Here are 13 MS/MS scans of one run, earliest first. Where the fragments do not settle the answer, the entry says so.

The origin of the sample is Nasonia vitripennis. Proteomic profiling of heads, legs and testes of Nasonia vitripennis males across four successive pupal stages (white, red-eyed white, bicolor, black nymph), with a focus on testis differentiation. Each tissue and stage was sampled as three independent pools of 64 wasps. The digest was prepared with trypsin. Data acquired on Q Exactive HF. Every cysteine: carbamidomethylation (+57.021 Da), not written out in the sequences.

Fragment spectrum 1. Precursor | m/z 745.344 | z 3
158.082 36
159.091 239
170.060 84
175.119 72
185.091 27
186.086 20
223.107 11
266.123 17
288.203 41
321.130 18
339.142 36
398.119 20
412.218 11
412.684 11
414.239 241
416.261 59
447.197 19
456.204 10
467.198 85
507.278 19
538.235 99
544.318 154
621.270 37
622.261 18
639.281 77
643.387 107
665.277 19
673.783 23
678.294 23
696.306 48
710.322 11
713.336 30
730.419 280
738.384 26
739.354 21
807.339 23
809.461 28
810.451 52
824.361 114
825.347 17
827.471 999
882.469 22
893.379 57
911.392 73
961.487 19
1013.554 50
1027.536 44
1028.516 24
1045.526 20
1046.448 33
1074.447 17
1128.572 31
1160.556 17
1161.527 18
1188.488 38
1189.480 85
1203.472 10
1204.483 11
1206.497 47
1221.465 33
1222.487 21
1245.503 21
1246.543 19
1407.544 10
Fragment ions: no ion series assigned
Interpretation: unassigned

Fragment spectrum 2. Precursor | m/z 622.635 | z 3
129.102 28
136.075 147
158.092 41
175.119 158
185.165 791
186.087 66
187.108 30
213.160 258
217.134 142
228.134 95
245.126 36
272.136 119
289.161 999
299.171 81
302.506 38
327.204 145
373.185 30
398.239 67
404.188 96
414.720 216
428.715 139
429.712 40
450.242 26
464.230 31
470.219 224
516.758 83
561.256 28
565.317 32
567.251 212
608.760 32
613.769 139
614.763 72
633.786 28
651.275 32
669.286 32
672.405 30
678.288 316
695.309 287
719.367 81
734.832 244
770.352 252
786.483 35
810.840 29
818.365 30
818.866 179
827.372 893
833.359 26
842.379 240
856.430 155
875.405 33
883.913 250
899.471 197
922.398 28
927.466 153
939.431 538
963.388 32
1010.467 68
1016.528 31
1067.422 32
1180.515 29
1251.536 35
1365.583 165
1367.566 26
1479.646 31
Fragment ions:
| m/z | ion |
|---|---|
| 175.119 | y1 |
| 289.161 | y2 |
| 404.188 | y3 |
| 567.251 | y4 |
| 695.309 | y5 |
| 842.379 | y6 |
| 939.431 | y7 |
| 470.219 | y7++ |
| 1010.467 | y8 |
| 678.288 | y11++ |
| 734.832 | y12++ |
| 770.352 | y13++ |
| 827.372 | y14++ |
| 883.913 | y15++ |
| 213.160 | b2 |
| 327.204 | b3 |
| 398.239 | b4 |
| 719.367 | b7 |
| 856.430 | b8 |
| 428.715 | b8++ |
| 927.466 | b9 |
| 158.092 | y1-NH3 |
| 272.136 | y2-NH3 |
| 922.398 | y7-NH3 |
| 669.286 | y11-H2O++ |
| 818.365 | y14-H2O++ |
| 818.866 | y14-NH3++ |
| 875.405 | y15-NH3++ |
| 185.165 | a2 |
| 899.471 | a9 |
| 186.087 | int NA |
| 217.134 | int PF-CO |
| 228.134 | int LN |
| 245.126 | int PF |
| 299.171 | int LNA |
| 373.185 | int PFQ |
| 651.275 | int PFQYD |
| 136.075 | Imm-Y |
Interpretation: VLNAIEGHAPFQYDNR and a sodium ion in place of a proton (+21.982 Da), position not fixed by the fragments
ID confidence: 0.90

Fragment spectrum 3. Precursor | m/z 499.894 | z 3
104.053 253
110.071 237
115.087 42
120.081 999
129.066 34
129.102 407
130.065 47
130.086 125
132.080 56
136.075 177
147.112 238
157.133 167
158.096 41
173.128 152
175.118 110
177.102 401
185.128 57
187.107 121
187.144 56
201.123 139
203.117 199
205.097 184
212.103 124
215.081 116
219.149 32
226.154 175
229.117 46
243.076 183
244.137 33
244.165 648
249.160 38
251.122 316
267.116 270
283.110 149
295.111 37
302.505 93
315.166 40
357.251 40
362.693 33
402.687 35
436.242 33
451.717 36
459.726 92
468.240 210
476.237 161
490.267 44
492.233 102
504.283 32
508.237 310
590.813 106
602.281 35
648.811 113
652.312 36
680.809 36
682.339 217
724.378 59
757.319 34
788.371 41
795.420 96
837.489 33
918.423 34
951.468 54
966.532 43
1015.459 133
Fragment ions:
| m/z | ion |
|---|---|
| 147.112 | y1 |
| 244.165 | y2 |
| 357.251 | y3 |
| 504.283 | y4 |
| 402.687 | y6++ |
| 918.423 | y7 |
| 1015.459 | y8 |
| 508.237 | y8++ |
| 129.102 | y1-H2O |
| 130.086 | y1-NH3 |
| 226.154 | y2-H2O |
| 244.137 | y4-NH3++ |
| 951.468 | y8-CH4SO |
| 476.237 | y8-CH4SO++ |
| 251.122 | a2 |
| 104.053 | Imm-M |
| 110.071 | Imm-H |
| 120.081 | Imm-F |
Interpretation: MFGFPNHM[Dioxidation]M[Oxidation]LPK
ID confidence: 0.90
Mods: dioxidation on M8 and oxidation on M9; Monoisotopic mass: 1496.6614 Da; Explained intensity: 48%; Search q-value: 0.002; Order not shown by the fragments: M1-F4, H7-M8

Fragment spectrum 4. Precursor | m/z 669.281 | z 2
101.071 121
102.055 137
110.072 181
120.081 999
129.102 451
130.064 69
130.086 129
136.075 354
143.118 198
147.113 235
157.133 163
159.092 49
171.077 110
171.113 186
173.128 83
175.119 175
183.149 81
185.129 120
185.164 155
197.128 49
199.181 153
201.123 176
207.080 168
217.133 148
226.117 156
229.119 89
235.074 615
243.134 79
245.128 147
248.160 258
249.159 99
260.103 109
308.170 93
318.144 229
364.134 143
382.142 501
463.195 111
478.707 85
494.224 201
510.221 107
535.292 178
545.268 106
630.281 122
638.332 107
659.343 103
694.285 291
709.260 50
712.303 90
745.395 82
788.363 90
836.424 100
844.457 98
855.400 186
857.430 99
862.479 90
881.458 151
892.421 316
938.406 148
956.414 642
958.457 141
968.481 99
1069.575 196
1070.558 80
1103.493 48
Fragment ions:
| m/z | ion |
|---|---|
| 147.113 | y1 |
| 248.160 | y2 |
| 494.224 | y4 |
| 956.414 | y7 |
| 478.707 | y7++ |
| 1103.493 | y8 |
| 235.074 | b2 |
| 382.142 | b3 |
| 129.102 | y1-H2O |
| 130.086 | y1-NH3 |
| 694.285 | y5-H2O |
| 938.406 | y7-H2O |
| 171.077 | b2-CH4SO |
| 318.144 | b3-CH4SO |
| 364.134 | b3-H2O |
| 207.080 | a2 |
| 217.133 | int FP-CO |
| 245.128 | int FP |
| 463.195 | int PFW[Dioxidation] |
| 709.260 | int PFW[Dioxidation]MD |
| 120.081 | Imm-F |
| 159.092 | Imm-W |
Interpretation: M[Oxidation]SFPFW[Dioxidation]MDTK
ID confidence: 0.85
Mods: oxidation on M1 and dioxidation on W6; Monoisotopic mass: 1336.5468 Da; Explained intensity: 51%; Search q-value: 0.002; Protein match: Uncharacterized protein (A0A7M7IX93); Order not shown by the fragments: M1-S2, P4-W6, M7-D8

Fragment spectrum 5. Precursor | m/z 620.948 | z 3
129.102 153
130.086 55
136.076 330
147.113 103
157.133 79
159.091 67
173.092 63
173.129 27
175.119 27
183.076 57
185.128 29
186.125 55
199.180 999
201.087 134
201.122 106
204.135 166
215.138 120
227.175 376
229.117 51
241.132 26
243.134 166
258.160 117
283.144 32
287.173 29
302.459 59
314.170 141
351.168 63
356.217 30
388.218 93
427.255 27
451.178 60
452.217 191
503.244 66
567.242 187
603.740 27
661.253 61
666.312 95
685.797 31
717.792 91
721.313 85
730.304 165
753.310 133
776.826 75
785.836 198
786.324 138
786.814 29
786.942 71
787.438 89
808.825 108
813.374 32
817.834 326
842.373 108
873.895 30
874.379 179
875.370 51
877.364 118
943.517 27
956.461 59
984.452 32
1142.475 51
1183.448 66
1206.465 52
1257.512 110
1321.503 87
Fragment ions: no ion series assigned
Interpretation: unassigned

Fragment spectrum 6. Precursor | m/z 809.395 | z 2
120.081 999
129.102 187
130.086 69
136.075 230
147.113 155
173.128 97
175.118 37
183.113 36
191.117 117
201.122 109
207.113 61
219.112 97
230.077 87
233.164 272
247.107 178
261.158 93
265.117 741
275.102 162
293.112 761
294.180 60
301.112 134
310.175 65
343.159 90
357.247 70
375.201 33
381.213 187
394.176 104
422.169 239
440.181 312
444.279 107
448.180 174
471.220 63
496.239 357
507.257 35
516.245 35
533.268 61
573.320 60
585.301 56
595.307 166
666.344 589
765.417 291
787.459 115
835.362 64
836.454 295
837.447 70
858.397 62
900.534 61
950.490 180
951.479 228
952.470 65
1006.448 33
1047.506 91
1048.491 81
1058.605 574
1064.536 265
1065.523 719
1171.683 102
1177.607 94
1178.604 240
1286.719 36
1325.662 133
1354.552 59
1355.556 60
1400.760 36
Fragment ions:
| m/z | ion |
|---|---|
| 147.113 | y1 |
| 294.180 | y2 |
| 381.213 | y3 |
| 496.239 | y4 |
| 595.307 | y5 |
| 666.344 | y6 |
| 765.417 | y7 |
| 836.454 | y8 |
| 951.479 | y9 |
| 1065.523 | y10 |
| 533.268 | y10++ |
| 1178.604 | y11 |
| 1325.662 | y12 |
| 293.112 | b2 |
| 440.181 | b3 |
| 129.102 | y1-H2O |
| 130.086 | y1-NH3 |
| 1047.506 | y10-H2O |
| 1048.491 | y10-NH3 |
| 275.102 | b2-H2O |
| 422.169 | b3-H2O |
| 835.362 | b7-H2O |
| 1006.448 | b9-NH3 |
| 265.117 | a2 |
| 230.077 | int NN[Deamidated] |
| 233.164 | int FI-CO |
| 261.158 | int FI |
| 301.112 | int NN[Deamidated]A |
| 343.159 | int INN[Deamidated] |
| 375.201 | int FIN |
| 120.081 | Imm-F |
| 136.075 | Imm-Y |
Interpretation: EYFINN[Deamidated]AVAVDSFK
ID confidence: 0.55
Competing matches: EYFIN[Deamidated]NAVAVDSFK (prob. 0.45)

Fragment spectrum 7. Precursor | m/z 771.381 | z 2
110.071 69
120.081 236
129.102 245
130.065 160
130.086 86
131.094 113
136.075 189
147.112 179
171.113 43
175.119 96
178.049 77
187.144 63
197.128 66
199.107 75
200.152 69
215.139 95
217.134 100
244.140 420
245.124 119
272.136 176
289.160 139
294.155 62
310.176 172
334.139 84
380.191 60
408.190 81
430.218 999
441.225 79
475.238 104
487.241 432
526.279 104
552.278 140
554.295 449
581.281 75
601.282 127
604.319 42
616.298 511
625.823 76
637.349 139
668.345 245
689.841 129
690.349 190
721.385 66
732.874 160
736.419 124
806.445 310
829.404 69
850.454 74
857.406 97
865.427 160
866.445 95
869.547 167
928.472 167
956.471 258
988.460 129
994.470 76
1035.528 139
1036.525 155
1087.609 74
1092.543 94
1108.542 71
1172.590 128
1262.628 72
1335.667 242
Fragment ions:
| m/z | ion |
|---|---|
| 147.112 | y1 |
| 310.176 | y2 |
| 554.295 | y4 |
| 272.136 | b2 |
| 988.460 | b7 |
| 129.102 | y1-H2O |
| 130.086 | y1-NH3 |
| 1035.528 | y8-NH3 |
| 244.140 | a2 |
| 408.190 | int PFY |
| 120.081 | Imm-F |
| 136.075 | Imm-Y |
| 1036.525 | y8-NH3 iso1 |
Interpretation: RDW[Dioxidation]WNVVPFYK
ID confidence: 0.25
Competing matches: RDWW[Dioxidation]NVVPFYK (prob. 0.10)

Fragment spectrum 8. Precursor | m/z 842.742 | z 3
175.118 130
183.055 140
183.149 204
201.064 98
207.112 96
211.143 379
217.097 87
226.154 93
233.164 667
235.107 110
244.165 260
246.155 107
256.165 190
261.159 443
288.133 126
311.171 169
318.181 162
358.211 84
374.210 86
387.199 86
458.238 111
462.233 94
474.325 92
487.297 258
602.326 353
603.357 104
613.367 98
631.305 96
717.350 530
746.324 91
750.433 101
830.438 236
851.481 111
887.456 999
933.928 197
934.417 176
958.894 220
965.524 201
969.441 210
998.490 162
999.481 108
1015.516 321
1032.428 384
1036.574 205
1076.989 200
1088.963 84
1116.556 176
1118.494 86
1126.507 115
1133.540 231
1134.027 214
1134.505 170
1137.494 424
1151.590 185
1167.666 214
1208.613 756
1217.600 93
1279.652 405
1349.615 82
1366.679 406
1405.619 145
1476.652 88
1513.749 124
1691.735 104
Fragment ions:
| m/z | ion |
|---|---|
| 244.165 | y2 |
| 462.233 | y3 |
| 933.928 | y16++ |
| 969.441 | y17++ |
| 1076.989 | y19++ |
| 1133.540 | y20++ |
| 261.159 | b2 |
| 226.154 | y2-H2O |
| 233.164 | a2 |
Interpretation: FILSQAGVDFVDDRVESADW[Dioxidation]PK
ID confidence: 0.40

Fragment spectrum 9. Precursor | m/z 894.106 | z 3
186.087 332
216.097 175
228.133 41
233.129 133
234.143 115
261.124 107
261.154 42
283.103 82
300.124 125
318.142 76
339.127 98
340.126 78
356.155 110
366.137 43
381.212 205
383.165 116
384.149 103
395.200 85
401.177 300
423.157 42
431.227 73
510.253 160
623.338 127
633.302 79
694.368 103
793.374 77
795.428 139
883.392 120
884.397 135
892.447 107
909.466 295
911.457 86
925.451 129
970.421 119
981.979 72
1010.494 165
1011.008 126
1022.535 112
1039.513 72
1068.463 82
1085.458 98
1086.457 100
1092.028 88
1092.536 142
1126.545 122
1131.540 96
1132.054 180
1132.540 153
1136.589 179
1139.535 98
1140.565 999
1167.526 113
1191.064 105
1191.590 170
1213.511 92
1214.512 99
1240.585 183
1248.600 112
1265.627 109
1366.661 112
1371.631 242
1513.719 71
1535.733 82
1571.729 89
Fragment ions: no ion series assigned
Interpretation: no confident match

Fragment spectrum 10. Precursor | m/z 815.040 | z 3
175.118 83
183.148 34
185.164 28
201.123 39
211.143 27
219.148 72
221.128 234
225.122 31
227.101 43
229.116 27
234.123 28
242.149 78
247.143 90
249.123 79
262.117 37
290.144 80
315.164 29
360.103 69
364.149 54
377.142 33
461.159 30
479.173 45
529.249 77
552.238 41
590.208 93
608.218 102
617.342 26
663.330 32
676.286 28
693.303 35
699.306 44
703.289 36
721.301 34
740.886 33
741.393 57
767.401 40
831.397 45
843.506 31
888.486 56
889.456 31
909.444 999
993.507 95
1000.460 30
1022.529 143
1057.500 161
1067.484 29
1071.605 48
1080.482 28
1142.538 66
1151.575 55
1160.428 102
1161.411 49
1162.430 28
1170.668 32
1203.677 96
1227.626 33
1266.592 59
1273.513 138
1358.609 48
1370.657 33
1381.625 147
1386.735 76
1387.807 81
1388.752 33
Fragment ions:
| m/z | ion |
|---|---|
| 831.397 | y6 |
| 1057.500 | y8 |
| 529.249 | y8++ |
| 247.143 | b2 |
| 1160.428 | b9 |
| 1273.513 | b10 |
| 767.401 | y6-CH4SO |
| 219.148 | a2 |
Interpretation: VFIMDNCEELIPEYLNFM[Oxidation]K with a sodium ion in place of a proton (+21.982 Da); the site is not settled
ID confidence: 0.40

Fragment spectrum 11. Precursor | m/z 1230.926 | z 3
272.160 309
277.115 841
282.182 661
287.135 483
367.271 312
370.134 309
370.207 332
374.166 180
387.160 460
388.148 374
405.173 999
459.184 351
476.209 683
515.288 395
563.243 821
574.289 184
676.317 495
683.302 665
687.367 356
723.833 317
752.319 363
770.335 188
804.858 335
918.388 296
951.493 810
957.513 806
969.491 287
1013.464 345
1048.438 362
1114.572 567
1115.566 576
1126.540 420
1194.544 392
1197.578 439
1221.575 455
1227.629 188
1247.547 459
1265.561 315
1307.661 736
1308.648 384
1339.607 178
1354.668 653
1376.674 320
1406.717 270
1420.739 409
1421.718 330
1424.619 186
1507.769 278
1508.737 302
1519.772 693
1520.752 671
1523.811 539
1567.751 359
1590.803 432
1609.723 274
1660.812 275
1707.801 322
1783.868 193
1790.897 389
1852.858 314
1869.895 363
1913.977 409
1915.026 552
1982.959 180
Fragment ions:
| m/z | ion |
|---|---|
| 277.115 | y3 |
| 405.173 | y4 |
| 476.209 | y5 |
| 563.243 | y6 |
| 676.317 | y7 |
| 1013.464 | y10 |
| 1126.540 | y11 |
| 1197.578 | y12 |
| 1869.895 | y18 |
| 1982.959 | y19 |
| 1660.812 | y31++ |
| 370.207 | b3 |
| 918.388 | b8 |
| 1424.619 | b12 |
| 1707.801 | b15 |
| 387.160 | y4-H2O |
| 388.148 | y4-NH3 |
| 459.184 | y5-NH3 |
| 1420.739 | y14-H2O |
| 1421.718 | y14-NH3 |
| 1852.858 | y18-NH3 |
| 683.302 | b6-NH3 |
| 770.335 | b7-NH3 |
| 1048.438 | b9-NH3 |
| 1247.547 | b11-NH3 |
| 272.160 | int ALS |
| 287.135 | int SAQ |
| 374.166 | int SAQS |
Interpretation: QIQSNESMFQACIAVLSSEQQLALHEALSAQSGN selected as M+1
ID confidence: 0.90
Mods: only the fixed ones; Monoisotopic mass: 3688.7461 Da; Explained intensity: 44%; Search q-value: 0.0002; Protein match: TOG domain-containing protein (100114314, A0A7M7G908); Order not shown by the fragments: Q1-Q3, S4-M8, F9-C12, I13-V15, S17-L22, H25-A27, S32-N34

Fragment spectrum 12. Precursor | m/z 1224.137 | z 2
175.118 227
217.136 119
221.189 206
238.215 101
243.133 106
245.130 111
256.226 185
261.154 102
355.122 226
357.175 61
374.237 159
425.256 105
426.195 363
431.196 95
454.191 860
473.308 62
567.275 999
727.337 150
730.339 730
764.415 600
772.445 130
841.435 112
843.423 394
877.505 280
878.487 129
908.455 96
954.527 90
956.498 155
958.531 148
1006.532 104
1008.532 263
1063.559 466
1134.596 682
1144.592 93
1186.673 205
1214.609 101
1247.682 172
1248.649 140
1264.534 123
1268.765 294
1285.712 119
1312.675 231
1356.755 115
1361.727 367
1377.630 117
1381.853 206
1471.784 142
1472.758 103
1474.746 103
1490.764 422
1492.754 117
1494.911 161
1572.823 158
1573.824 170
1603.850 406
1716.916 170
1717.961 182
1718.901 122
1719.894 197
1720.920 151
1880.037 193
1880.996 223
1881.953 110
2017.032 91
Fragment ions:
| m/z | ion |
|---|---|
| 261.154 | y3 |
| 374.237 | y4 |
| 473.308 | y5 |
| 772.445 | y8 |
| 958.531 | y10 |
| 1186.673 | y12 |
| 1285.712 | y13 |
| 1356.755 | y14 |
| 1471.784 | y15 |
| 1572.823 | y16 |
| 1719.894 | y17 |
| 1008.532 | y21++ |
| 245.130 | b2 |
| 431.196 | b4 |
| 727.337 | b8 |
| 217.136 | a2 |
| 1214.609 | parent-H2O++ |
| 1573.824 | y16 iso1 |
Interpretation: MLADPAGAFTDAVDLSVDLAVLGGK selected as M+1
ID confidence: 0.99
Mods: none; Monoisotopic mass: 2445.2461 Da; Explained intensity: 18%; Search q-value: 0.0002; Protein match: Peroxiredoxin-5 (100115662, A0A7M7H9Y3); Order not shown by the fragments: M1-L2, A3-D4, P5-A8, D14-L15, S16-V17, D18-A20, G23-K25

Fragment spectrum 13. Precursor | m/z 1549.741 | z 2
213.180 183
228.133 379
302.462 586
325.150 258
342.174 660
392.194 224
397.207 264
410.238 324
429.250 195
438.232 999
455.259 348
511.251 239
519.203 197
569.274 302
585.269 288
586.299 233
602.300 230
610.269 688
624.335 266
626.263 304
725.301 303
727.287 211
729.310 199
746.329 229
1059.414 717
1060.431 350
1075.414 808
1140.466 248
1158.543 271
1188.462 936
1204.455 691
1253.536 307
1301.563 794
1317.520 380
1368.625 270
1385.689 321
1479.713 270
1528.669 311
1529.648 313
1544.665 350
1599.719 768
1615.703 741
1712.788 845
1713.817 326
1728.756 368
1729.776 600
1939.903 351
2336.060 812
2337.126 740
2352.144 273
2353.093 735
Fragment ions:
| m/z | ion |
|---|---|
| 392.194 | y3 |
| 610.269 | y5 |
| 725.301 | y6 |
| 1059.414 | y9 |
| 1188.462 | y10 |
| 1301.563 | y11 |
| 1528.669 | y13 |
| 1599.719 | y14 |
| 1712.788 | y15 |
| 1939.903 | y17 |
| 2352.144 | y21 |
| 228.133 | b2 |
| 342.174 | b3 |
| 455.259 | b4 |
| 586.299 | b5 |
| 746.329 | b6 |
| 1158.543 | b10 |
| 325.150 | b3-NH3 |
| 438.232 | b4-NH3 |
| 569.274 | b5-NH3 |
| 729.310 | b6-NH3 |
| 1368.625 | b12-NH3 |
| 519.203 | int NIMC |
Interpretation: QVNIMCP[Oxidation]EGLNILANIIEGNYDSMNMK selected as M+1
ID confidence: 0.85
Mods: oxidation on P7; Monoisotopic mass: 3096.4388 Da; Explained intensity: 48%; Protein match: Uncharacterized protein (A0A7M7TCF4); Order not shown by the fragments: Q1-V2, P7-L10, N11-I12, N15-I16, G19-Y21, S23-M24, N25-K27